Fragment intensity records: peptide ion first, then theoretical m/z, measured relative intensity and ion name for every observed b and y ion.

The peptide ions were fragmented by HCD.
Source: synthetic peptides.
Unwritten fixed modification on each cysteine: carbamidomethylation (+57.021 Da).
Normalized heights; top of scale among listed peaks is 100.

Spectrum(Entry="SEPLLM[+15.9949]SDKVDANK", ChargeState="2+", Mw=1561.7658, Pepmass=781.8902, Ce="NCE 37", masses=np.array([147.1128, 217.0819, 261.1557, 314.1347, 332.1928, 427.2187, 447.2198, 512.2424, 540.3028, 546.2882, 568.7844, 616.2974, 625.3265, 673.8528, 674.3832, 789.4101, 876.4421, 1023.4775, 1136.5616]), heights=np.array([55.2, 91.8, 53.8, 75.6, 88.4, 31.7, 75.9, 25.9, 8.8, 46.9, 32.5, 20.1, 14.8, 61.8, 80.4, 28.3, 100.0, 60.2, 47.1]), ann=["y1+", "b2+", "y2+", "b3+", "y3+", "b4+", "y4+", "y9++", "b5+", "y5+", "y10++", "b11++", "y11++", "y12++", "y6+", "y7+", "y8+", "y9+", "y10+"])

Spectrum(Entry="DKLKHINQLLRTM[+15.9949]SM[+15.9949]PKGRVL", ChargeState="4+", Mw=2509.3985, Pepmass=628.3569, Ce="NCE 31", masses=np.array([132.1019, 244.1292, 335.2239, 357.2133, 444.2929, 485.3082, 565.6505, 592.6588, 630.3535, 669.4406, 676.0398, 718.7381, 735.4512, 756.4328, 888.4846, 945.0266]), heights=np.array([7.2, 32.2, 15.5, 28.3, 15.9, 10.8, 5.6, 17.3, 11.1, 26.4, 100.0, 38.8, 47.7, 25.7, 17.5, 8.9]), ann=["y1+", "b2+", "y6++", "b3+", "y4+", "b4+", "b14+++", "y15+++", "y16+++", "y6+", "y17+++", "y18+++", "b6+", "y19+++", "y15++", "y16++"])

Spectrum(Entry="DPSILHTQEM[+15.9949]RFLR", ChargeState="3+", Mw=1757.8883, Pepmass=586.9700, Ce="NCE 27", masses=np.array([175.1190, 213.0870, 300.1190, 369.7076, 413.2031, 526.2871, 548.7820, 617.3115, 662.8193, 673.8535, 730.3956, 773.9116]), heights=np.array([7.7, 2.5, 4.9, 1.6, 1.6, 2.1, 3.6, 16.0, 100.0, 22.8, 6.6, 15.5]), ann=["y1+", "b2+", "b3+", "y5++", "b4+", "b5+", "y8++", "y9++", "b11++", "y10++", "y11++", "y12++"])

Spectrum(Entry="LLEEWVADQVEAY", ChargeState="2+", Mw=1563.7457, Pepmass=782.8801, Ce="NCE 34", masses=np.array([182.0812, 227.1754, 253.1183, 356.2180, 382.1609, 481.2293, 485.2606, 671.3399, 770.4083, 841.4454, 956.4724, 1084.5310, 1183.5994]), heights=np.array([100.0, 22.7, 51.2, 11.7, 3.7, 1.5, 15.7, 23.6, 27.7, 10.9, 7.6, 15.5, 4.7]), ann=["y1+", "b2+", "y2+", "b3+", "y3+", "y4+", "b4+", "b5+", "b6+", "b7+", "b8+", "b9+", "b10+"])

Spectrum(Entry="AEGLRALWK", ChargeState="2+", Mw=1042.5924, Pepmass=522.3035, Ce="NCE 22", masses=np.array([147.1128, 201.0870, 333.1921, 356.2110, 422.2636, 446.2762, 449.2507, 486.7849, 517.3133, 527.2936, 598.3307, 673.4144, 711.4148, 843.5200, 897.4941]), heights=np.array([71.7, 24.7, 41.6, 3.1, 100.0, 3.6, 22.5, 16.4, 6.9, 5.9, 6.1, 3.8, 53.9, 21.3, 87.8]), ann=["y1+", "b2+", "y2+", "b7++", "y7++", "y3+", "b8++", "y8++", "y4+", "b5+", "b6+", "y5+", "b7+", "y7+", "b8+"])

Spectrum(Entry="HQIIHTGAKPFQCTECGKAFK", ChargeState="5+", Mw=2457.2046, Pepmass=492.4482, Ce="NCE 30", masses=np.array([147.1128, 266.1248, 275.6710, 294.1812, 315.1795, 355.6863, 361.8734, 365.2183, 365.7034, 379.2088, 394.2141, 410.8962, 429.7327, 453.5825, 470.7315, 491.5602, 492.2929, 493.7802, 506.9260, 534.2585, 540.6086, 550.3348, 550.7468, 576.9447, 583.6227, 610.6273, 614.7761, 629.3518, 656.3136, 688.3103, 710.3654, 730.3995, 736.8367, 839.4080, 874.9305, 940.4557, 1100.4863]), heights=np.array([42.7, 40.9, 5.7, 27.6, 75.0, 29.7, 5.4, 35.6, 26.7, 64.6, 8.4, 10.1, 15.1, 7.3, 12.1, 13.9, 100.0, 12.4, 6.8, 5.1, 16.1, 38.5, 29.8, 19.7, 7.1, 41.6, 13.4, 13.2, 19.3, 16.9, 43.0, 13.3, 38.8, 16.4, 6.1, 12.8, 7.2]), ann=["y1+", "b2+", "y5++", "y2+", "b5++", "y6++", "b10+++", "y3+", "b6++", "b3+", "b7++", "b11+++", "b8++", "b12+++", "y8++", "y12+++", "b4+", "b9++", "b13+++", "y13+++", "b14+++", "y5+", "y9++", "y15+++", "b15+++", "y16+++", "y10++", "b5+", "y17+++", "y11++", "y6+", "b6+", "y12++", "y7+", "b15++", "y8+", "y9+"])

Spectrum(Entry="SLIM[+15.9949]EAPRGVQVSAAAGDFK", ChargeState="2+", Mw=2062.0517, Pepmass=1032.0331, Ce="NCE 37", masses=np.array([147.1128, 201.1234, 294.1812, 314.2074, 409.2082, 466.2296, 537.2667, 608.3038, 679.3409, 701.8755, 766.3730, 1070.5663, 1149.5898, 1198.6249, 1384.7253, 1402.7438, 1473.7809]), heights=np.array([46.4, 35.6, 100.0, 14.4, 16.7, 23.6, 25.0, 20.9, 7.8, 6.7, 9.9, 7.4, 11.6, 6.9, 5.9, 8.1, 6.8]), ann=["y1+", "b2+", "y2+", "b3+", "y3+", "y4+", "y5+", "y6+", "y7+", "y14++", "y8+", "b10+", "y12+", "b11+", "b13+", "y14+", "y15+"])

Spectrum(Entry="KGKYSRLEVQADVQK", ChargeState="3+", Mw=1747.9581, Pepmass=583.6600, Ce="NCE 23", masses=np.array([147.1128, 186.1237, 275.1714, 314.2187, 374.2398, 481.7745, 531.3087, 560.3038, 564.3140, 595.3380, 630.8566, 636.8489, 688.3624, 688.3701, 718.3806, 737.9042, 782.4281, 801.9335, 810.9388]), heights=np.array([29.4, 5.9, 6.8, 5.2, 36.1, 5.6, 3.3, 3.7, 3.7, 4.6, 3.7, 6.8, 88.9, 88.9, 20.3, 35.2, 17.8, 41.7, 100.0]), ann=["y1+", "b2+", "y2+", "b3+", "y3+", "b8++", "b9++", "y5+", "b5+", "b10++", "b11++", "y11++", "y6+", "b12++", "y12++", "b13++", "y13++", "b14++", "y14++"])

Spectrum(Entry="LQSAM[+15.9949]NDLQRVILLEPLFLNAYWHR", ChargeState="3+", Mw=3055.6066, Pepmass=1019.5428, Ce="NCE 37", masses=np.array([175.1190, 242.1499, 312.1779, 329.1819, 498.2572, 587.2877, 636.8219, 661.3205, 846.4006, 959.4846, 1020.5807, 1106.5530, 1141.1521, 1219.6371, 1316.6898, 1445.7324]), heights=np.array([35.6, 58.6, 18.5, 14.1, 16.4, 31.3, 23.5, 11.6, 30.9, 33.5, 19.4, 40.4, 11.7, 13.1, 100.0, 17.6]), ann=["y1+", "b2+", "y2+", "b3+", "y3+", "b10++", "b11++", "y4+", "y6+", "y7+", "y16++", "y8+", "y18++", "y9+", "y10+", "y11+"])

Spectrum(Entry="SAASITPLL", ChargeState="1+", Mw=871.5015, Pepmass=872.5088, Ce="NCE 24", masses=np.array([159.0764, 230.1135, 245.1860, 317.1456, 342.2387, 430.2296, 443.2864, 531.2773, 556.3705, 628.3301, 643.4025, 714.4396, 741.4141, 785.4767]), heights=np.array([0.3, 1.7, 1.8, 4.6, 87.5, 12.6, 70.3, 100.0, 4.2, 6.4, 4.6, 4.3, 16.2, 0.2]), ann=["b2+", "b3+", "y2+", "b4+", "y3+", "b5+", "y4+", "b6+", "y5+", "b7+", "y6+", "y7+", "b8+", "y8+"])

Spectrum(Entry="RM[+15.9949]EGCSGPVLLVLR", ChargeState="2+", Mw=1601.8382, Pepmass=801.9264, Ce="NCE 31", masses=np.array([175.1190, 288.2030, 387.2714, 433.1864, 446.1760, 495.7102, 552.2523, 608.7943, 613.4396, 658.3285, 794.2920, 809.5607, 866.5822, 953.6143, 990.4131, 1103.4972, 1170.6664, 1216.5813, 1299.7090, 1315.6497, 1428.7338, 1446.7444]), heights=np.array([100.0, 11.2, 8.2, 18.3, 5.2, 11.8, 32.8, 19.0, 3.9, 3.5, 5.1, 6.5, 15.0, 8.6, 11.6, 12.6, 37.3, 13.0, 14.5, 5.8, 11.4, 8.1]), ann=["y1+", "y2+", "y3+", "b3+", "b8++", "b9++", "b10++", "b11++", "y5+", "b12++", "b7+", "y7+", "y8+", "y9+", "b9+", "b10+", "y11+", "b11+", "y12+", "b12+", "b13+", "y13+"])

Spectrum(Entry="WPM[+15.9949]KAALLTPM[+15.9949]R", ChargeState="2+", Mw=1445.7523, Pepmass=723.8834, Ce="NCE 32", masses=np.array([175.1190, 284.1393, 419.2071, 508.7997, 520.2548, 559.2697, 582.3174, 630.3068, 630.8438, 633.3389, 746.4229, 817.4600, 888.4971, 1016.5921]), heights=np.array([40.7, 39.5, 41.2, 12.6, 50.2, 13.8, 14.1, 11.7, 71.8, 62.1, 41.7, 70.7, 100.0, 43.4]), ann=["y1+", "b2+", "y3+", "y9++", "y4+", "b4+", "y10++", "b5+", "y11++", "y5+", "y6+", "y7+", "y8+", "y9+"])

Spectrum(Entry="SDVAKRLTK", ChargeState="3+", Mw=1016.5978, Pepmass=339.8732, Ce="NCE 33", masses=np.array([147.1128, 203.0663, 248.1605, 323.2239, 358.7425, 361.2445, 408.2767, 465.7902, 517.3456, 645.4406, 716.4777]), heights=np.array([100.0, 23.3, 8.8, 5.6, 45.4, 5.1, 21.2, 8.0, 37.8, 43.1, 92.2]), ann=["y1+", "b2+", "y2+", "y5++", "y6++", "y3+", "y7++", "y8++", "y4+", "y5+", "y6+"])